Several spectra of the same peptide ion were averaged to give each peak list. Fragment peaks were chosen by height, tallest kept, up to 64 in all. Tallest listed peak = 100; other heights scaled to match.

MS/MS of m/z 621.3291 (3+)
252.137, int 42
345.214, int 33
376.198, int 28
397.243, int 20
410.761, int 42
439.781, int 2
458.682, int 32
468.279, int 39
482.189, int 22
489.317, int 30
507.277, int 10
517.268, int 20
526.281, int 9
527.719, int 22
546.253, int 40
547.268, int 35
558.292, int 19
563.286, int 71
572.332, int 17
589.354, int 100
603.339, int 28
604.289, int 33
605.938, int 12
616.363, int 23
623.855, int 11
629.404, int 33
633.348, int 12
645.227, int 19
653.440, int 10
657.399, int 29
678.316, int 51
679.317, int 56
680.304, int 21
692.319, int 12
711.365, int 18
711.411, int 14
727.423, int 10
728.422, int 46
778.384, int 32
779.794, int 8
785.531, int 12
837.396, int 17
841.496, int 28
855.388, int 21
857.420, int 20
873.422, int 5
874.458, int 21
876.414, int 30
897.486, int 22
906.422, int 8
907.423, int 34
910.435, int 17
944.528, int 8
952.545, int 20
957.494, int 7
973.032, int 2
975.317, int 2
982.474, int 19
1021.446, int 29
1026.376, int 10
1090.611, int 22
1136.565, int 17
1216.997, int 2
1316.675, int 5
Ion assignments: y3 +LGR at 345.214, y5 +SM at 563.286, y6 +D at 678.316, y8 +EV at 906.422, y9 +D at 1021.446, b5 at 468.279, b7 +IF at 728.422, b8 +I at 841.496, y5-NH3 at 546.253, internal-PSVI at 397.243
Top candidate: IAPSVIFIDEVDSMLGR
How sure: 90%
Modifications: none
Elemental formula: C83H136N20O26S
Calculated mass: 1860.9655 Da
Matched intensity: 25%
Stretches of unproven order: I1-V5, I6-F7, E10-V11, S13-M14, L15-R17

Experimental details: The origin of the sample is Zea mays. Fragmentation used: CID.